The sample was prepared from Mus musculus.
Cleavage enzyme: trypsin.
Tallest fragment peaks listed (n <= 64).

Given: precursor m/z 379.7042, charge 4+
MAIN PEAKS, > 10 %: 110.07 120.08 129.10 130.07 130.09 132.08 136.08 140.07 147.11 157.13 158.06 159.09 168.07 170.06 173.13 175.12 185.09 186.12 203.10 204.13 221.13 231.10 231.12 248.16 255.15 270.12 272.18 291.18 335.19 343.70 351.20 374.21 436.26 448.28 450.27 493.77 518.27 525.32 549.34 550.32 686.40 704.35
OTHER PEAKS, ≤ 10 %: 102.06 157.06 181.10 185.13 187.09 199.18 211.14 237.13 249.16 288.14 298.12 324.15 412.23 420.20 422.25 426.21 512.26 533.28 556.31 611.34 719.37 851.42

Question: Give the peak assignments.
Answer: 147.11 y1+, 204.13 y2+, 351.20 y3+, 450.27 y4+, 549.34 y5+, 686.40 y6+, 343.70 y6++, 436.26 y8++, 291.18 y8+++, 493.77 y9++, 550.32 y10++, 231.10 b2+, 129.10 y1-H2O+, 130.09 y1-NH3+, 186.12 y2-H2O+, 335.19 y6-NH3++, 203.10 a2+, 237.13 HV internal, 422.25 GKHV internal, 102.06 imm(E), 110.07 imm(H), 120.08 imm(F), 159.09 imm(W)

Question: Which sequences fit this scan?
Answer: TEWLDGKHVVFGK (99%)
Probably co-isolated: KWPLYLSTK [z=3] - 248.16 y2+, 412.23 b3+, 448.28 y4+, 525.32 b4+, 611.34 y5+